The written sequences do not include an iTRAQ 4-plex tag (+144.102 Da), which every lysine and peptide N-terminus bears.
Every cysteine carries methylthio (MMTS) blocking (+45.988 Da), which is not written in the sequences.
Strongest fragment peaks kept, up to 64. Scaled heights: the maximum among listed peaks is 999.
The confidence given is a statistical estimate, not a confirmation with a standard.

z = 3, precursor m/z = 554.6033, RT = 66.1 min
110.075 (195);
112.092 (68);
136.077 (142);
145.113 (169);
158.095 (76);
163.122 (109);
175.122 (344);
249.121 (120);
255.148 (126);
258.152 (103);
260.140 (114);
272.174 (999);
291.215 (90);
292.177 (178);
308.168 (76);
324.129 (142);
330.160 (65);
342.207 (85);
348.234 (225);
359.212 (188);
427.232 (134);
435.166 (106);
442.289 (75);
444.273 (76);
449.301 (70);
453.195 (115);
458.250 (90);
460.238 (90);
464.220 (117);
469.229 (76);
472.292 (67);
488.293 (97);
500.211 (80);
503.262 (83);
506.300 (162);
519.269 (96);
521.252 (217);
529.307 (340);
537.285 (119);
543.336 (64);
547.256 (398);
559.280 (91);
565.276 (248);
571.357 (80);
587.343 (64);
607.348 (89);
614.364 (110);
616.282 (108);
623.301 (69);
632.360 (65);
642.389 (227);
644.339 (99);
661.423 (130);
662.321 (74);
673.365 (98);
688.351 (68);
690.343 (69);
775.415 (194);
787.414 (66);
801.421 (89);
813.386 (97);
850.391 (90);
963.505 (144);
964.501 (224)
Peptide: FDGTPLYEHADPR
Match confidence: 99%
Elemental formula: C72[13C]3H108N19[15N]O23
Error: -5.2 ppm
Intensity explained: 34%
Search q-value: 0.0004
Source protein: 1,4-alpha-glucan branching enzyme GlgB (glgB, A0A2W1KER2)
Taxon: Acidithiobacillus ferrooxidans
Residues the ladder does not order: D2-G3, Y7-D11
Labelled peaks: {"y(1)": 175.12, "y(2)": 272.17, "b(1)": 292.18, "b(3)": 464.22, "b(4)": 565.28, "b(5)": 662.32, "b(6)": 775.42, "y(1)-NH3": 158.10, "y(2)-NH3": 255.15, "b(4)-H2O": 547.26, "int. HAD": 324.13, "immonium Y": 136.08}

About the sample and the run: The sample derives from Acidithiobacillus ferrooxidans ATCC 53993. Cells washed, sonicated; proteins precipitated, reduced (TCEP), alkylated (MMTS), trypsin-digested, iTRAQ 4-plex labelled (114 control, 115 adapted 100 mM CdSO4, 116 75 mM CdSO4 shock), pooled; nanoLC C18 250 min gradient, TripleTOF 5600 IDA. Recorded for this sample: strain: ATCC 53993; material: cells; itraq mix: control (114), adapted to 100 mM CdSO4 (115), 60 min shock in 75 mM CdSO4 (116). Proteins were digested with trypsin. These spectra were measured on TripleTOF 5600.